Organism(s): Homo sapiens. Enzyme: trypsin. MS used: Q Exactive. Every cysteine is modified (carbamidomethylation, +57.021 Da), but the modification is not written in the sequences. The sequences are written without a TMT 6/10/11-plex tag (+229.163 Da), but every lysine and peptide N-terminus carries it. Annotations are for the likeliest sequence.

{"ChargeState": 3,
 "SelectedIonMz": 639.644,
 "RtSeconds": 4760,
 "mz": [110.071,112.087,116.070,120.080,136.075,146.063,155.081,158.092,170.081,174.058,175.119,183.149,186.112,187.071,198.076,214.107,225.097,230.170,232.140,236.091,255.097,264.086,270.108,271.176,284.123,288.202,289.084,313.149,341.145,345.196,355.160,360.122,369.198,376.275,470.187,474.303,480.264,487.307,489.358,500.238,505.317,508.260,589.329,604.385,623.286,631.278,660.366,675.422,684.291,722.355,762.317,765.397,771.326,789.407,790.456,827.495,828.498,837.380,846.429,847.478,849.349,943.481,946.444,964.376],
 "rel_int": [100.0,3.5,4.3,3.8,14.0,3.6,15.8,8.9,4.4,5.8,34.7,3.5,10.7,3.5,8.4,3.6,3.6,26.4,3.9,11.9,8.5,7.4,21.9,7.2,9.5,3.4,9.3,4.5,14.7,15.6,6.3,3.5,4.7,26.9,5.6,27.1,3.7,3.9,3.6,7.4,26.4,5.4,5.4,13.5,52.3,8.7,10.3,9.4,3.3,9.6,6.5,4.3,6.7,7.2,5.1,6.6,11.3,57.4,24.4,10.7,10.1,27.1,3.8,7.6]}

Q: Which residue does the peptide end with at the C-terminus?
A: The residue is arginine (R).

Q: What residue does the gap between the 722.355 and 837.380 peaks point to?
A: That is a gap of 115.025, so it matches aspartate (D) (residue mass 115.027).

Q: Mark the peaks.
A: 175.119 -> y1, 288.202 -> y2, 474.303 -> y4, 589.329 -> y5, 660.366 -> y6, 789.407 -> y7, 846.429 -> y8, 943.481 -> y9, 345.196 -> b1, 508.260 -> b2, 623.286 -> b3, 722.355 -> b4, 837.380 -> b5, 158.092 -> y1-NH3, 271.176 -> y2-NH3, 480.264 -> a2, 155.081 -> int. PG, 187.071 -> int. GE, 284.123 -> int. PGE, 355.160 -> int. PGEA, 470.187 -> int. PGEAD, 110.071 -> imm H, 112.087 -> imm R-NH3, 136.075 -> imm Y, 230.170 -> cleaved tag

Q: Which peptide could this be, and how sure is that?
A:
1. DYDVDHPGEADSVLR (99%)

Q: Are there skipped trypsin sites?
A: Count: 0.

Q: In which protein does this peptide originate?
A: SURP and G-patch domain-containing protein 2 (SUGP2, Q8IX01), residues 190 to 204.

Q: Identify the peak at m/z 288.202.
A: m/z 288.202 represents y2, namely the last 2 residues (LR), charge 1+.

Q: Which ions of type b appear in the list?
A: b1, b2, b3, b4 and b5.